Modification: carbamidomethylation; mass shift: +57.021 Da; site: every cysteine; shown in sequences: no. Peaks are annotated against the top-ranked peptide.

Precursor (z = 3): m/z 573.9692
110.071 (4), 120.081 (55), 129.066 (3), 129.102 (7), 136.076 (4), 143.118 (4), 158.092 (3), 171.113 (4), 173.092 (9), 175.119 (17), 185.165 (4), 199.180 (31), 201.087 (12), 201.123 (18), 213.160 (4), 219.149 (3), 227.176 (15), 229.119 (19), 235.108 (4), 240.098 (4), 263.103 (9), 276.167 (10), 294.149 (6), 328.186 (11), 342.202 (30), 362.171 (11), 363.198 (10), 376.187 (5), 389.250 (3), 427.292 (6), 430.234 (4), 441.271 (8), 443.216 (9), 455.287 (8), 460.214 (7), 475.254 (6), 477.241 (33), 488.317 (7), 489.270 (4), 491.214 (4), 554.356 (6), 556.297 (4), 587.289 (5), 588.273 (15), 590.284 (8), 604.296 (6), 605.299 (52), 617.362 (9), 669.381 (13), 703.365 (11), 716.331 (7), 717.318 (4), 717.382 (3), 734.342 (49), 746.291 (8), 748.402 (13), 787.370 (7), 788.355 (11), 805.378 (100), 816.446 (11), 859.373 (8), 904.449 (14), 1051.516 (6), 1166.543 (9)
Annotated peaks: y1 +R = 175.119; y2 +T = 276.167; y3 +S = 363.198; y4 +N = 477.241; y5 +Q = 605.299; y6 +E = 734.342; y7 +A = 805.378; y8 +V = 904.449; y9 +F = 1051.516; y10 +D = 1166.543; b2 +LL = 227.176; b3 +D = 342.202; b4 +L = 455.287; b5 +V = 554.356; b6 +D = 669.381; b7 +F = 816.446; y1-NH3 = 158.092; y4-NH3 = 460.214; y5-H2O = 587.289; y5-NH3 = 588.273; y5-H2O 2+ = 294.149; y6-H2O = 716.331; y6-NH3 = 717.318; y7-H2O = 787.370; y7-NH3 = 788.355; a2 = 199.180; a4 = 427.292; int. VA-CO = 143.118; int. VA = 171.113; int. AE-CO = 173.092; int. LV-CO = 185.165; int. AE = 201.087; int. LD-CO = 201.123; int. LV = 213.160; int. LD = 229.119; int. DF-CO = 235.108; int. DF = 263.103; int. DLV = 328.186; int. VDF = 362.171; int. LDLV = 441.271; int. DLVD = 443.216; int. LVDF = 475.254; imm. F = 120.081
Suggested sequence: LLDLVDFVAEQNSTR [99%]
Modifications: none
Chemical formula: C75H122N20O26
Measured neutral mass: 1718.886 Da
Apparently also in the isolation window: AMHYQDLIMEVLTR (3+), giving y3 = 389.250; y4 = 488.317; y5 = 617.362; b6 = 746.291; y6 = 748.402; b7 = 859.373

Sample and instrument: Cleavage enzyme: trypsin. The peptide ions were fragmented by HCD; the mass spectrometer was Orbitrap Exploris 480.